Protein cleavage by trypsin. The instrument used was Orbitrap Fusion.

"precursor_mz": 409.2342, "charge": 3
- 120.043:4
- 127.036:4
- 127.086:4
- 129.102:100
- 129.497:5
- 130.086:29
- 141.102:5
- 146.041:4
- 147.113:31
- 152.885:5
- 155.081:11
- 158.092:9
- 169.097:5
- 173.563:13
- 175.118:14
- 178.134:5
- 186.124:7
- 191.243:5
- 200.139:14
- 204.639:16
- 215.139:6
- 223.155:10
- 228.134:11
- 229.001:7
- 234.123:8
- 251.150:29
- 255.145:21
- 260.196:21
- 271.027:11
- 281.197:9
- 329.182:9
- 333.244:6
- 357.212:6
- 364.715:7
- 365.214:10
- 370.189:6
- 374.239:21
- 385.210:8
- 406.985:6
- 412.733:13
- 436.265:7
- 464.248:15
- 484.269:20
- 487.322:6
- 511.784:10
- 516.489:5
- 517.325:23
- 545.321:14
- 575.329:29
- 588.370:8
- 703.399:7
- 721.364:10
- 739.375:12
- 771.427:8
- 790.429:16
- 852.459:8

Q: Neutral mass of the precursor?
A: A neutral mass of 1224.681 Da follows from (m/z − 1.00728) × 3.

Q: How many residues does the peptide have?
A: Peptide length = 11 residues.

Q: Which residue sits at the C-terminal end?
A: Lysine, K.

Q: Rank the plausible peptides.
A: GKLHSDTINLK, 0.99

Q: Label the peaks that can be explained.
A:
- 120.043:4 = unknown
- 127.036:4 = unknown
- 127.086:4 = unknown
- 129.102:100 = y1-H2O
- 129.497:5 = unknown
- 130.086:29 = y1-NH3
- 141.102:5 = b3-H2O^2+
- 146.041:4 = unknown
- 147.113:31 = y1
- 152.885:5 = unknown
- 155.081:11 = unknown
- 158.092:9 = unknown
- 169.097:5 = b2-NH3
- 173.563:13 = unknown
- 175.118:14 = unknown
- 178.134:5 = unknown
- 186.124:7 = b2
- 191.243:5 = unknown
- 200.139:14 = unknown
- 204.639:16 = unknown
- 215.139:6 = unknown
- 223.155:10 = unknown
- 228.134:11 = unknown
- 229.001:7 = unknown
- 234.123:8 = unknown
- 251.150:29 = unknown
- 255.145:21 = unknown
- 260.196:21 = y2
- 271.027:11 = unknown
- 281.197:9 = b3-H2O
- 329.182:9 = TIN internal
- 333.244:6 = unknown
- 357.212:6 = y3-NH3
- 364.715:7 = unknown
- 365.214:10 = unknown
- 370.189:6 = b7^2+
- 374.239:21 = y3
- 385.210:8 = unknown
- 406.985:6 = unknown
- 412.733:13 = unknown
- 436.265:7 = b4
- 464.248:15 = y8^2+
- 484.269:20 = unknown
- 487.322:6 = y4
- 511.784:10 = y9-H2O^2+
- 516.489:5 = unknown
- 517.325:23 = unknown
- 545.321:14 = unknown
- 575.329:29 = unknown
- 588.370:8 = y5
- 703.399:7 = y6
- 721.364:10 = b7-H2O
- 739.375:12 = b7
- 771.427:8 = unknown
- 790.429:16 = y7
- 852.459:8 = b8